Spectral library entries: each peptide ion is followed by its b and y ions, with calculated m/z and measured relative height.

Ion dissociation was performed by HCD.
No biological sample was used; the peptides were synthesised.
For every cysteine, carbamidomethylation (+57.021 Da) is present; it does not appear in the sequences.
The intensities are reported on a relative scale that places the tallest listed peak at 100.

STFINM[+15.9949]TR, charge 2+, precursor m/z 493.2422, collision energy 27
175.119 3 y(1)
189.087 30 b(2)
269.126 1 y(4) 2+
276.167 7 y(2)
325.668 4 y(5) 2+
336.155 14 b(3)
399.202 40 y(6) 2+
423.202 7 y(3)
449.239 3 b(4)
449.726 4 y(7) 2+
537.245 100 y(4)
650.329 71 y(5)
797.397 69 y(6)

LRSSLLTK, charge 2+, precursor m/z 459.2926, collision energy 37
147.113 50 y(1)
248.160 41 y(2)
270.192 7 b(2)
357.224 2 b(3)
361.245 4 y(3)
386.240 4 b(7) 2+
444.257 23 b(4)
557.341 100 b(5)
648.393 3 y(6)
670.425 57 b(6)
771.472 8 b(7)

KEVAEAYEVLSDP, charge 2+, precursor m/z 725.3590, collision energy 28
116.071 100 y(1)
231.098 41 y(2)
318.130 13 y(3)
428.250 4 b(4)
431.214 5 y(4)
460.722 9 b(8) 2+
510.256 9 b(9) 2+
530.282 5 y(5)
557.293 11 b(5)
610.314 10 b(11) 2+
628.330 15 b(6)
659.325 5 y(6)
791.393 17 b(7)
920.436 40 b(8)
1019.504 66 b(9)
1132.589 23 b(10)
1219.620 16 b(11)
1334.647 19 b(12)

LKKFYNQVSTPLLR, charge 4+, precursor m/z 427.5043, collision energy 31
175.119 24 y(1)
242.186 5 b(2)
249.674 55 y(4) 2+
288.203 49 y(2)
370.210 2 b(9) 3+
397.732 2 b(6) 2+
401.287 60 y(3)
461.761 21 b(7) 2+
498.340 100 y(4)
511.295 9 b(8) 2+
517.350 1 b(4)
554.811 3 b(9) 2+
599.388 5 y(5)
605.335 3 b(10) 2+
680.413 2 b(5)
686.420 4 y(6)
794.456 1 b(6)
922.515 3 b(7)

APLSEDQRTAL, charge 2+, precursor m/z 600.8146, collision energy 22
169.097 27 b(2)
282.181 27 b(3)
499.749 18 b(9) 2+
516.770 18 y(9) 2+
535.267 100 b(10) 2+
565.296 100 y(10) 2+
588.346 27 y(5)
613.283 18 b(6)
703.373 18 y(6)
832.416 18 y(7)
919.448 55 y(8)
1032.532 27 y(9)

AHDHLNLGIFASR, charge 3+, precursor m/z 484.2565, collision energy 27
175.119 5 y(1)
209.103 5 b(2)
240.632 13 y(4) 2+
262.151 5 y(2)
287.640 5 b(5) 2+
297.174 4 y(5) 2+
324.130 2 b(3)
333.188 30 y(3)
344.662 58 b(6) 2+
401.204 19 b(7) 2+
429.714 48 b(8) 2+
461.189 15 b(4)
480.257 100 y(4)
486.257 10 b(9) 2+
574.273 10 b(5)
593.341 26 y(5)
621.833 7 y(11) 2+
650.362 62 y(6)
688.316 22 b(6)
690.363 2 y(12) 2+
763.446 17 y(7)
801.400 4 b(7)
858.422 38 b(8)
877.489 8 y(8)
971.506 10 b(9)

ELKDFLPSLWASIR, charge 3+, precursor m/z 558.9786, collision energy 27
175.119 3 y(1)
243.134 1 b(2)
288.203 3 y(2)
316.679 15 y(5) 2+
373.221 4 y(6) 2+
375.235 23 y(3)
422.234 3 b(7) 2+
446.272 65 y(4)
465.264 53 y(8) 2+
486.256 3 b(4)
522.292 2 b(9) 2+
632.352 100 y(5)
716.901 2 y(12) 2+
745.436 18 y(6)
746.408 34 b(6)
832.468 21 y(7)
843.461 3 b(7)
929.520 23 y(8)
930.493 21 b(8)
1043.577 13 b(9)

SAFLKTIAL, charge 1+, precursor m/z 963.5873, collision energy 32
159.076 3 b(2)
306.145 100 b(3)
419.229 35 b(4)
545.366 19 y(5)
547.324 13 b(5)
648.372 56 b(6)
658.450 4 y(6)
761.456 16 b(7)
832.493 16 b(8)

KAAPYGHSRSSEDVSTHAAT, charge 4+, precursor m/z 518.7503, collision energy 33
120.066 50 y(1)
191.103 26 y(2)
200.139 7 b(2)
262.140 6 y(3)
271.176 17 b(3)
294.143 6 y(6) 2+
343.677 5 y(7) 2+
363.190 9 b(7) 2+
368.229 20 b(4)
381.528 1 b(11) 3+
399.199 23 y(4)
424.542 12 b(12) 3+
462.885 100 b(13) 3+
495.562 17 y(14) 3+
495.908 25 b(14) 3+
500.246 15 y(5)
514.569 22 y(15) 3+
524.918 14 b(15) 3+
531.293 5 b(5)
558.601 5 b(16) 3+
568.924 3 y(16) 3+
571.789 3 b(11) 2+
587.278 52 y(6)
601.275 65 y(17) 3+
604.287 17 b(17) 3+
624.954 17 y(18) 3+
627.966 12 b(18) 3+
630.794 5 y(12) 2+
636.310 6 b(12) 2+
648.633 14 y(19) 3+
651.645 5 b(19) 3+
674.310 19 y(13) 2+
693.823 78 b(13) 2+
742.840 8 y(14) 2+
743.358 18 b(14) 2+
771.351 17 y(15) 2+
786.874 14 b(15) 2+
801.374 5 y(8)
837.398 17 b(16) 2+
852.882 8 y(16) 2+
901.409 8 y(17) 2+

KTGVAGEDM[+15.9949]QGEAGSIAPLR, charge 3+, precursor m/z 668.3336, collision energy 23
175.119 2 y(1)
230.150 2 b(2)
285.192 2 y(5) 2+
328.708 2 y(6) 2+
357.219 2 y(7) 2+
385.256 36 y(3)
386.240 13 b(4)
392.737 3 y(8) 2+
453.205 5 b(9) 2+
456.293 64 y(4)
457.277 17 b(5)
485.769 2 y(10) 2+
517.235 11 b(10) 2+
545.745 17 b(11) 2+
549.799 4 y(11) 2+
569.377 34 y(5)
610.267 45 b(12) 2+
643.341 8 b(7)
645.785 41 b(13) 2+
656.409 27 y(6)
674.296 16 b(14) 2+
680.830 2 y(13) 2+
713.430 100 y(7)
717.812 20 b(15) 2+
758.368 7 b(8)
773.862 3 y(15) 2+
774.354 7 b(16) 2+
784.468 67 y(8)
809.380 5 y(16) 2+
809.872 12 b(17) 2+
887.425 2 y(18) 2+
905.403 11 b(9)
913.510 14 y(9)
970.532 17 y(10)
1033.462 9 b(10)
1090.483 6 b(11)
1098.590 2 y(11)
1219.526 11 b(12)
1290.563 3 b(13)

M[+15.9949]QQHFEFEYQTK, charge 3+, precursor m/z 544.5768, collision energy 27
147.113 18 y(1)
248.160 33 y(2)
270.145 8 y(4) 2+
271.113 11 b(4) 2+
276.101 16 b(2)
334.666 2 y(5) 2+
344.647 14 b(5) 2+
376.219 15 y(3)
404.160 11 b(3)
408.200 25 y(6) 2+
409.169 48 b(6) 2+
482.703 11 b(7) 2+
539.282 86 y(4)
541.219 37 b(4)
546.256 10 y(8) 2+
547.224 15 b(8) 2+
614.785 33 y(9) 2+
628.756 4 b(9) 2+
668.325 77 y(5)
678.815 21 y(10) 2+
688.287 7 b(5)
692.785 2 b(10) 2+
742.844 13 y(11) 2+
815.393 100 y(6)
817.330 23 b(6)
944.436 35 y(7)
964.398 7 b(7)
1091.504 17 y(8)
1093.441 9 b(8)
1228.563 2 y(9)
1256.504 3 b(9)